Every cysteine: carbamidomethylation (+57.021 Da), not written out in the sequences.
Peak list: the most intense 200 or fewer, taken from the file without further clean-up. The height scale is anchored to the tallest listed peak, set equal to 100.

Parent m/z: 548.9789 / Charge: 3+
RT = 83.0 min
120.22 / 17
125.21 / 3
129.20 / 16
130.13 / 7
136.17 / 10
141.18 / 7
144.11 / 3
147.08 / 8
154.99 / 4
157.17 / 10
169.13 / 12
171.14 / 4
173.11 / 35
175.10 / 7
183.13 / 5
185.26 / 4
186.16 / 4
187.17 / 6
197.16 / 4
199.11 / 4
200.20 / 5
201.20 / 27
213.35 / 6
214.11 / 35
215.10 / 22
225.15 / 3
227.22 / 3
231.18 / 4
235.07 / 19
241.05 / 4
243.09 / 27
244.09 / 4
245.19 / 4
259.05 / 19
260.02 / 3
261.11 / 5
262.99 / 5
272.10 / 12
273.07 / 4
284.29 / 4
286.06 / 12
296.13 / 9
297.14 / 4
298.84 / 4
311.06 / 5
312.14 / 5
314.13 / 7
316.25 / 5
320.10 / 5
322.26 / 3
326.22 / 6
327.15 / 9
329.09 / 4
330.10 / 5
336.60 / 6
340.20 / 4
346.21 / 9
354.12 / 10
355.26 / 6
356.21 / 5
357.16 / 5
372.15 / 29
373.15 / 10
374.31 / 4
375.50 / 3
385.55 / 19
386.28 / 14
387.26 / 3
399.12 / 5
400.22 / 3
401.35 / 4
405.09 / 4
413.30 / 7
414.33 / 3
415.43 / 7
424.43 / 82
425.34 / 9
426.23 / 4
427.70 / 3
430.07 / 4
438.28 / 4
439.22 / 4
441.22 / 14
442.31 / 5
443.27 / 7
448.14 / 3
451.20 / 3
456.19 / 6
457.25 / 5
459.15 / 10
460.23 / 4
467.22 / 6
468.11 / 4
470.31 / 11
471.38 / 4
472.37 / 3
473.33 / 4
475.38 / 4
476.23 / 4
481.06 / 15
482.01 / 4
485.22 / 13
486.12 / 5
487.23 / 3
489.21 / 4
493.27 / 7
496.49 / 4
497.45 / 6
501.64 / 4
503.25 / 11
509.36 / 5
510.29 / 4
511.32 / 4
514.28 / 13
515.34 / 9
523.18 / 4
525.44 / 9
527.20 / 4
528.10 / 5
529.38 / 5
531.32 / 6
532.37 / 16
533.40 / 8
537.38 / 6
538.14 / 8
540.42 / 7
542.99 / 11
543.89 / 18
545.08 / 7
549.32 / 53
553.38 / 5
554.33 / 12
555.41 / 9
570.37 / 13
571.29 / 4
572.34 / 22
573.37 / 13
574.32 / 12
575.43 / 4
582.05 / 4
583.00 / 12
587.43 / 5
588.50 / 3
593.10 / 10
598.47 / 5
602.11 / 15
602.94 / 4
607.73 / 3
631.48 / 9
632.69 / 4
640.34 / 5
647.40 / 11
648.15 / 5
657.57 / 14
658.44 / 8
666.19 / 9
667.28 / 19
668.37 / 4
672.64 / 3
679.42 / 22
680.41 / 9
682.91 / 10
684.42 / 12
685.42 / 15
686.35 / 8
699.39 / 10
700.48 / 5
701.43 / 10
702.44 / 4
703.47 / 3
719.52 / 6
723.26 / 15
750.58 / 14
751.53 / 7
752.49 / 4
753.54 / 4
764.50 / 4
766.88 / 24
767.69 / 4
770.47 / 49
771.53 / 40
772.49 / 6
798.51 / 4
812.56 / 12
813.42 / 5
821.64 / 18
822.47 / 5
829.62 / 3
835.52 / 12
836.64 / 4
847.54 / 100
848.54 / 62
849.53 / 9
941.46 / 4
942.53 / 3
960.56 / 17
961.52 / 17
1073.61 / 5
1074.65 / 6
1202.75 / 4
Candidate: LSLEEILPAFGEAKK
Assignment confidence: 0.99
Modified residues: none; Chemical formula: C76H125N17O23; Mass error: +0.9 ppm; Explained intensity: 28%; Bonds covered: 9 of 14; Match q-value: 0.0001; Neutral mass: 1643.915 Da; Order not shown by the fragments: L1-S2, L3-E4, P8-A9, G11-E12, A13-K14
Interpreted peaks: 120.22 (imm(F)); 147.08 (y(1)); 173.11 (a(2)); 201.20 (b(2)); 346.21 (y(3)); 424.43 (y(8)^2); 443.27 (b(4)); 481.06 (y(9)^2); 532.37 (y(5)); 533.40 (y(5) isotope); 554.33 (b(5)-H2O); 572.34 (b(5)); 602.11 (y(11)^2); 679.42 (y(6)); 680.41 (y(6) isotope); 685.42 (b(6)); 686.35 (b(6) isotope); 723.26 (y(13)^2); 798.51 (b(7)); 847.54 (y(8)); 848.54 (y(8) isotope); 960.56 (y(9)); 1073.61 (y(10)); 1202.75 (y(11))

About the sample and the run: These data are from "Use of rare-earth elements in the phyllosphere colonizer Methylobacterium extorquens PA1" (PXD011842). Origin (species): Methylorubrum extorquens PA1. Sample conditions: strain: PA1; material: bacterial cells; setting: in planta (Arabidopsis thaliana phyllosphere). The digest was prepared with trypsin. These are HCD spectra acquired on Orbitrap Fusion. Fragment masses are of low resolution, good to about 0.5 m/z.